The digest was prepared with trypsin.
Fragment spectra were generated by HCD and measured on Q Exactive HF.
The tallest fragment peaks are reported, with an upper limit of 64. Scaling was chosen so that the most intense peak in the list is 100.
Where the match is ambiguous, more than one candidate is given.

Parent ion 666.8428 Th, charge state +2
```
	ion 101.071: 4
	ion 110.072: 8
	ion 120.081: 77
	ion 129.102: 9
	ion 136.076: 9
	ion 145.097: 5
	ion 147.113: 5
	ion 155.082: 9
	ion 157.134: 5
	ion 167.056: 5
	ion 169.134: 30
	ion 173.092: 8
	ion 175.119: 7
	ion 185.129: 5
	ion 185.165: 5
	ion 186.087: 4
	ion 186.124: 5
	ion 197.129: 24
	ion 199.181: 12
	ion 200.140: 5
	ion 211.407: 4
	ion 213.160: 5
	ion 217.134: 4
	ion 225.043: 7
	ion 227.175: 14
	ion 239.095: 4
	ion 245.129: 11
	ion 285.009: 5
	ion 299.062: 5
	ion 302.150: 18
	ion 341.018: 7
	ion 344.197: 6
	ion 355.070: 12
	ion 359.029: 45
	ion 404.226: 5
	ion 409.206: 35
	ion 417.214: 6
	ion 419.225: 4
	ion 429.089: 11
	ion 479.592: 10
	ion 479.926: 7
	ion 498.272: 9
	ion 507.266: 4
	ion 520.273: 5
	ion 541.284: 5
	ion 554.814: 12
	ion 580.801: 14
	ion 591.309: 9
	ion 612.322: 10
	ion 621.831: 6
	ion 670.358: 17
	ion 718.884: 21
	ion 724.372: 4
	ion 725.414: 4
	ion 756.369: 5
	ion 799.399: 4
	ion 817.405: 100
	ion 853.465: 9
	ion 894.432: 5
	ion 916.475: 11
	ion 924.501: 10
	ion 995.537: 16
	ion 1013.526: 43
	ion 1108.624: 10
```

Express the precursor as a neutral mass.
1331.671 Da = 2 × (m/z − 1.00728).

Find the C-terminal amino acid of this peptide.
Lysine, K.

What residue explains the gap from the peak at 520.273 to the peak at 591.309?
A difference of 71.036 is observed; it matches alanine (A), residue mass 71.037.

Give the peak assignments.
imm. Q 101.071 | imm. F 120.081 | y(1)-H2O 129.102 | a(2) 145.097 | y(1) 147.113 | b(2)-H2O 155.082 | int. PV-CO 169.134 | b(2) 173.092 | y(2)-H2O 186.124 | int. PV 197.129 | int. FP-CO 217.134 | int. FP 245.129 | b(3)-H2O 302.150 | int. FPV 344.197 | y(8)++ 409.206 | b(4) 417.214 | y(4) 419.225 | b(5)-H2O 498.272 | y(10)++ 507.266 | y(5) 520.273 | y(11)++ 580.801 | y(6) 591.309 | b(7)-H2O 724.372 | y(8)-H2O 799.399 | y(8) 817.405 | y(9) 916.475 | y(10) 1013.526

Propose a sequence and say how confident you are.
1. ATFPVPEATQSGK, 0.99

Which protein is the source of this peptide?
Chaperone protein DnaJ (dnaJ, Q0K758), residues 299 to 311.

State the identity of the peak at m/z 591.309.
m/z 591.309 is assigned as y(6), that is, the last 6 residues (ATQSGK), charge 1+.

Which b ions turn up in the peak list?
b2 and b4.